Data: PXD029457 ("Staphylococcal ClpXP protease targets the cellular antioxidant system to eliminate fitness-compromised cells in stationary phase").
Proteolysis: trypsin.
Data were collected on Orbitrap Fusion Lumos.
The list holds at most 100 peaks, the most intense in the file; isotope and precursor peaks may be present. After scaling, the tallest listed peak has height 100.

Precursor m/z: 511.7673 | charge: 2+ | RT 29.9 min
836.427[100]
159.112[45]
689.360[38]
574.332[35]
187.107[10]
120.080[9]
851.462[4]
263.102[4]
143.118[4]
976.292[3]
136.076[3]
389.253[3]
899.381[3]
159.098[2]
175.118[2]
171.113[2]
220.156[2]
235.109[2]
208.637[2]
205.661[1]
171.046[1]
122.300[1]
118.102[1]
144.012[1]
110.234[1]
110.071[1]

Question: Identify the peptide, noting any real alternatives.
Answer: SVFDGQTIR, 0.99

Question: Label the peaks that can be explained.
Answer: 175.118 -> y1, 389.253 -> y3, 574.332 -> y5, 689.360 -> y6, 836.427 -> y7, 187.107 -> b2, 159.112 -> a2, 235.109 -> int FD-CO, 263.102 -> int FD, 120.080 -> imm. F

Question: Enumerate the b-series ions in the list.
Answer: b2.